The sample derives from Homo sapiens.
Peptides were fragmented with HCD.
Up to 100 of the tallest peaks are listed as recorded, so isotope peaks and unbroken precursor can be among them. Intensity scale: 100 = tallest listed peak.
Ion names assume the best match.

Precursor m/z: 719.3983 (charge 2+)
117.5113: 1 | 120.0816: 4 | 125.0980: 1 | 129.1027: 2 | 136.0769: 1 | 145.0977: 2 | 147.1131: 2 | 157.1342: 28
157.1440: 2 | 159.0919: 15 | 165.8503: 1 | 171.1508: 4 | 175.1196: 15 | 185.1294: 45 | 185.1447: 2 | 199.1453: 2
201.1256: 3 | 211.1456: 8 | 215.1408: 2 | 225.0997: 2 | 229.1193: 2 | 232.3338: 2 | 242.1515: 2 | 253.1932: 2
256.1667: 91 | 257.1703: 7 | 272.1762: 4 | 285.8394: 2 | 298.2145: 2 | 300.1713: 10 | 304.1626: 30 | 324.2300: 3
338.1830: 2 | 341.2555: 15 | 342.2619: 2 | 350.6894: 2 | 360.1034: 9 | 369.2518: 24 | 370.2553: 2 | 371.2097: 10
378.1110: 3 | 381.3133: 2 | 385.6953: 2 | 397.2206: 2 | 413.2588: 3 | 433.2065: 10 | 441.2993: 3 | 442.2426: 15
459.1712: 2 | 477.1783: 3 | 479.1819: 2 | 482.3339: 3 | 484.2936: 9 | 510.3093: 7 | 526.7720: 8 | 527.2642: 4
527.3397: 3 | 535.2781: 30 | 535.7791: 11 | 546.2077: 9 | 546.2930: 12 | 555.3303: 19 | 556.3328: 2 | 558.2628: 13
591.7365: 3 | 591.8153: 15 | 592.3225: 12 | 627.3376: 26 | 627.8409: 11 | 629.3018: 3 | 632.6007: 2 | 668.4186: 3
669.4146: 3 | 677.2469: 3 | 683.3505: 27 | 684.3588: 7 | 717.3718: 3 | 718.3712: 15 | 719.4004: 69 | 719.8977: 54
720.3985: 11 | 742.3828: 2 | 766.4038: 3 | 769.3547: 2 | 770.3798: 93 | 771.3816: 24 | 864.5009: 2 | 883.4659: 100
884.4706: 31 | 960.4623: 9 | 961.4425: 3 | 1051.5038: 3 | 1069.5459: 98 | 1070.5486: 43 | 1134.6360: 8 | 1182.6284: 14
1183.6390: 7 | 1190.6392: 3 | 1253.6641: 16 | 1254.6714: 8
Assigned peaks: a2 157.1342 | W immonium 159.0919 | y1 175.1196 | b2 185.1294 | int LS 201.1256 | int SH 225.0997 | b3 256.1667 | b3 isotope 257.1703 | int LW-28 272.1762 | int LAL 298.2145 | int LW 300.1713 | y2 304.1626 | int LSH 338.1830 | a4 341.2555 | a4 isotope 342.2619 | b4 369.2518 | b4 isotope 370.2553 | int ALW 371.2097 | y6^2 385.6953 | int LWL 413.2588 | y3 433.2065 | int LALW 484.2936 | a5 527.3397 | y8^2 535.2781 | y8^2 isotope 535.7791 | y4 546.2930 | b5 555.3303 | b5 isotope 556.3328 | y9^2 591.8153 | y9^2 isotope 592.3225 | y10^2 627.3376 | y10^2 isotope 627.8409 | b6 668.4186 | y5 683.3505 | y5 isotope 684.3588 | parent^2 719.4004 | parent^2 isotope 719.8977 | parent^2 2nd isotope 720.3985 | y6 770.3798 | y6 isotope 771.3816 | y7 883.4659 | y7 isotope 884.4706 | y8 1069.5459 | y8 isotope 1070.5486 | b10 1134.6360 | y9 1182.6284 | y9 isotope 1183.6390 | y10 1253.6641 | y10 isotope 1254.6714
Top candidate: ALALWLSHLEER
Certainty: firm
Elemental formula: C66H104N18O18; Calculated mass: 1436.7776 Da; Backbone bonds with an ion: 10 of 11; From protein: Protein Smaug homolog 2 (SAMD4B, Q5PRF9); Protein positions: 142-153; Precursor neutral mass: 1436.782 Da; Order not fixed by the main ion series: A1-L2